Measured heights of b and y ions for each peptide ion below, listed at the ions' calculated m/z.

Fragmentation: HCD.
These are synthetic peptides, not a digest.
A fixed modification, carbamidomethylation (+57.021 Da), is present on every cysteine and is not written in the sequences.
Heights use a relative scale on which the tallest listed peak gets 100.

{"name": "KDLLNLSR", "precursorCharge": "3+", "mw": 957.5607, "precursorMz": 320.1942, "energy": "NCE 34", "mz_array": [175.119,188.121,244.129,262.151,357.213,375.235,470.297,489.278,584.340], "intensity_array": [87.74,1.02,40.81,100.00,82.66,37.77,5.10,24.49,2.04], "assignment": ["y1+","y3++","b2+","y2+","b3+","y3+","b4+","y4+","b5+"]}

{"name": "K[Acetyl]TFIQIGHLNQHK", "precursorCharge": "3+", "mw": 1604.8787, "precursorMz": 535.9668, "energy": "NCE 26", "mz_array": [147.113,272.160,388.712,417.222,419.229,473.764,484.272,526.273,532.313,537.794,594.336,597.835,639.357,660.372,667.870,718.394,730.394,776.416,833.438,946.522,1074.580], "intensity_array": [6.00,17.00,3.00,6.00,6.00,4.00,5.00,4.00,10.00,11.00,23.00,1.00,6.00,3.00,100.00,46.00,6.00,5.00,11.00,5.00,1.00], "assignment": ["y1+","b2+","y6++","y7++","b3+","y8++","b8++","y4+","b4+","y9++","y10++","b10++","y5+","b5+","y11++","y12++","b12++","y6+","y7+","y8+","y9+"]}

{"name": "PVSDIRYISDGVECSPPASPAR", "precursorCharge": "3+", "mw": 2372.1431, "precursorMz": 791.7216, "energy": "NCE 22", "mz_array": [175.119,197.128,284.160,299.669,343.209,348.195,391.711,399.187,416.222,430.241,471.727,472.764,501.278,512.271,516.280,536.248,573.793,585.782,598.331,602.304,614.293,651.838,668.373,695.383,715.322,716.359,782.416,796.375,839.891,888.417,931.447,942.446,944.520,972.462,987.989,1015.978,1031.552,1045.502,1071.489,1089.018,1138.552,1146.579,1203.600,1227.579,1302.669,1429.638,1431.711,1591.742,1678.774], "intensity_array": [2.00,12.00,2.00,3.00,11.00,79.98,7.00,6.00,1.00,9.00,9.00,3.00,2.00,1.00,2.00,8.00,8.00,1.00,30.00,18.99,1.00,17.00,2.00,100.00,3.00,36.01,41.99,24.00,24.00,4.00,2.00,28.00,10.00,3.00,5.00,3.00,3.00,1.00,20.00,24.00,3.00,5.00,8.00,3.00,15.00,2.00,10.00,2.00,11.00], "assignment": ["y1+","b2+","b3+","y6++","y3+","y7++","y8++","b4+","b7++","y4+","y9++","b8++","y5+","b5+","b9++","y10++","b10++","y11++","y6+","b11++","y12++","b12++","b6+","y7+","y14++","b13++","y8+","b14++","b15++","b16++","y17++","y9+","b8+","b18++","y18++","b19++","b9+","y19++","y10+","y20++","y21++","b10+","b11+","y12+","b12+","y14+","b13+","b14+","b15+"]}

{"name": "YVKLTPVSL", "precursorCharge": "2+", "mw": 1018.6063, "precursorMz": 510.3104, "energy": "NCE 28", "mz_array": [132.102,219.134,263.139,318.202,351.713,391.234,401.247,415.255,444.763,504.318,516.303,605.366,702.419,757.482,801.487,856.550,888.519], "intensity_array": [32.01,100.00,9.00,1.00,15.00,3.00,3.00,13.00,7.00,9.00,3.00,26.00,5.00,26.00,42.99,3.00,13.00], "assignment": ["y1+","y2+","b2+","y3+","b6++","b3+","b7++","y4+","b8++","b4+","y5+","b5+","b6+","y7+","b7+","y8+","b8+"]}

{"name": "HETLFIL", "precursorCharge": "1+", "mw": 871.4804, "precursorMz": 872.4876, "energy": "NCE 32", "mz_array": [245.186,267.109,368.156,481.241,628.309,741.393], "intensity_array": [3.00,100.00,50.00,47.00,83.98,42.99], "assignment": ["y2+","b2+","b3+","b4+","b5+","b6+"]}

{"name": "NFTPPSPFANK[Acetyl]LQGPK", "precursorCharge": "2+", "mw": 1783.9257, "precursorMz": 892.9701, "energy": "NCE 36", "mz_array": [147.113,244.166,262.119,301.187,363.166,429.246,522.795,542.330,571.322,614.838,663.364,711.891,826.478,897.515,1044.584,1141.636,1228.668,1325.721,1422.774], "intensity_array": [4.00,15.00,40.99,32.01,14.00,16.00,2.00,18.01,49.00,8.00,13.00,100.00,24.00,33.01,18.01,58.01,26.00,35.01,32.01], "assignment": ["y1+","y2+","b2+","y3+","b3+","y4+","y9++","y5+","y10++","y11++","y12++","y13++","y7+","y8+","y9+","y10+","y11+","y12+","y13+"]}

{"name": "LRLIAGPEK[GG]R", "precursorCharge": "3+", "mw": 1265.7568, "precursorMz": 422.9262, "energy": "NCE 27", "mz_array": [175.119,248.684,284.202,312.713,322.180,350.690,361.240,383.277,386.209,417.257,496.361,546.299,567.398,624.419,643.352,700.374,771.411,850.515], "intensity_array": [7.00,2.00,3.00,2.00,100.00,29.00,1.00,18.01,5.00,26.00,42.99,33.01,40.99,87.99,46.00,32.01,12.00,3.00], "assignment": ["y1+","b4++","b5++","b6++","y4++","y5++","b7++","b3+","y6++","y2+","b4+","y3+","b5+","b6+","y4+","y5+","y6+","b8+"]}

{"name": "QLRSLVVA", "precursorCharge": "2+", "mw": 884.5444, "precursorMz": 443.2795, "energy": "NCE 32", "mz_array": [189.123,299.687,398.251,485.283,598.367,644.409,697.436,796.504], "intensity_array": [21.00,4.00,3.00,4.00,48.00,2.00,100.00,7.00], "assignment": ["y2+","b5++","b3+","b4+","b5+","y6+","b6+","b7+"]}

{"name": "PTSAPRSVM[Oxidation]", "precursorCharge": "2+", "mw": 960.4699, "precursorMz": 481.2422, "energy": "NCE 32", "mz_array": [166.053,199.108,265.122,286.140,303.157,357.177,398.719,508.255,605.308,676.345,697.363,763.377,796.431,864.424], "intensity_array": [20.00,29.00,1.00,7.00,2.00,3.00,1.00,2.00,46.00,20.00,2.00,100.00,4.00,85.99], "assignment": ["y1+","b2+","y2+","b3+","y5++","b4+","b8++","y4+","y5+","y6+","b7+","y7+","b8+","y8+"]}

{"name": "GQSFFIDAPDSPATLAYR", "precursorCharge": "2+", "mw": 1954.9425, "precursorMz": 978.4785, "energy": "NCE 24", "mz_array": [175.119,186.087,273.119,338.182,409.219,420.188,522.303,567.256,623.351,680.340,768.888,791.441,795.367,842.422,866.404,878.473,885.938,993.500,1090.553,1161.590,1165.516,1276.617,1389.701,1536.769,1683.838], "intensity_array": [4.00,6.00,6.00,5.00,9.00,4.00,4.00,10.00,2.00,11.00,3.00,10.00,6.00,1.00,16.00,12.00,1.00,3.00,100.00,27.00,2.00,52.98,24.00,9.00,1.00], "assignment": ["y1+","b2+","b3+","y2+","y3+","b4+","y4+","b5+","y5+","b6+","y14++","y7+","b7+","y15++","b8+","y8+","y16++","y9+","y10+","y11+","b11+","y12+","y13+","y14+","y15+"]}

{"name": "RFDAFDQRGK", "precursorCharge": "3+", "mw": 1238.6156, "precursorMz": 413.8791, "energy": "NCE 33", "mz_array": [147.113,204.134,244.651,302.164,304.177,375.698,411.217,419.204,488.294,490.241,518.752,547.262,603.321,637.309,750.389,752.336], "intensity_array": [18.99,3.00,9.00,2.00,10.00,5.00,2.00,100.00,48.00,64.99,2.00,2.00,38.99,8.00,7.00,15.00], "assignment": ["y1+","y2+","y4++","y5++","b2+","y6++","y7++","b3+","y4+","b4+","b8++","b9++","y5+","b5+","y6+","b6+"]}

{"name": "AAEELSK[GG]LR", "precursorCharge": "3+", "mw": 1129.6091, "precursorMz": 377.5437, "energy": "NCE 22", "mz_array": [143.081,175.119,265.674,272.124,288.203,309.190,365.732,401.167,430.253,494.775,514.251,530.293,530.341,617.373,730.457,859.500], "intensity_array": [60.99,23.00,5.00,9.00,50.98,28.00,31.01,15.00,13.00,27.00,6.00,18.01,22.00,100.00,54.00,23.00], "assignment": ["b2+","y1+","y3++","b3+","y2+","y4++","y5++","b4+","y6++","y7++","b5+","y8++","y3+","y4+","y5+","y6+"]}